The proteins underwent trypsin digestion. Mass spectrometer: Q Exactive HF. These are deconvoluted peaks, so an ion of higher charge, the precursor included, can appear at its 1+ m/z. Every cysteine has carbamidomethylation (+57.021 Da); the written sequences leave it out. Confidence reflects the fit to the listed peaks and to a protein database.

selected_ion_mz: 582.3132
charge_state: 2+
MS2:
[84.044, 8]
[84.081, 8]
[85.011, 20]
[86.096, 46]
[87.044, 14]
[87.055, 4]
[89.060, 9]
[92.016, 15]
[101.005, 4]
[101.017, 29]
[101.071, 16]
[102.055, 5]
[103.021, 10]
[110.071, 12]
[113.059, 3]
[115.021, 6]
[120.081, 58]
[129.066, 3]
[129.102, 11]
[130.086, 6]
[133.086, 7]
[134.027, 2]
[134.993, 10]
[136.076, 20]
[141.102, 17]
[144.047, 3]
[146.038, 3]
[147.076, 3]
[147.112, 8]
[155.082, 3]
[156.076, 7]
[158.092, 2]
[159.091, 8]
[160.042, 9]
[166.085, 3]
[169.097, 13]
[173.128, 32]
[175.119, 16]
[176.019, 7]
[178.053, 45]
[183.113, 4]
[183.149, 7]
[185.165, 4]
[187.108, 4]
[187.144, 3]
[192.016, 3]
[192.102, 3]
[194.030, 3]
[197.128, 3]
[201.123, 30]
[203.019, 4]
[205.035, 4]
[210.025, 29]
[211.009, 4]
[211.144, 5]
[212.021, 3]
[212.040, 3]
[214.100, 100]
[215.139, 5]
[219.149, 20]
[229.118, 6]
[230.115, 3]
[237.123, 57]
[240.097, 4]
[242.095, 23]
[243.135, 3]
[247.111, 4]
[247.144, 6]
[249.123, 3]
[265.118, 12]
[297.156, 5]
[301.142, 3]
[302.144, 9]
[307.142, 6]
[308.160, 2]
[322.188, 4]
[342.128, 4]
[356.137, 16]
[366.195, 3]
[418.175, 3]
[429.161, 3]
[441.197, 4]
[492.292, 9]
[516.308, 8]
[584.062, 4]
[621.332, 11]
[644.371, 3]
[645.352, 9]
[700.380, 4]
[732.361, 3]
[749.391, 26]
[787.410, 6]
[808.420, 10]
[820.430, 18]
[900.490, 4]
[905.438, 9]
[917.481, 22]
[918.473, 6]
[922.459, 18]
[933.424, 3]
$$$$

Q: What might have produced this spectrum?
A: VFPAQEAVFR (confidence 99%)

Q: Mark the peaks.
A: 84.044 (Imm-E-H2O), 101.071 (Imm-Q), 102.055 (Imm-E), 120.081 (Imm-F), 158.092 (y1-NH3), 175.119 (y1), 219.149 (a2), 247.144 (b2), 322.188 (y2), 366.195 (y6-H2O++), 492.292 (y4), 621.332 (y5), 732.361 (y6-NH3), 749.391 (y6), 820.430 (y7), 917.481 (y8)

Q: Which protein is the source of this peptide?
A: Intercellular adhesion molecule 1 (Tcam1, Q99NB3), residues 243 to 252.

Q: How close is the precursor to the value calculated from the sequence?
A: The calculated value is m/z 582.3140, and the resulting error is -1.4 ppm.

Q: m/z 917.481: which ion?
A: m/z 917.481 represents y8, namely the last 8 residues (PAQEAVFR), charge 1+.

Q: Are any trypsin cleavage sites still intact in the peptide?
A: None present.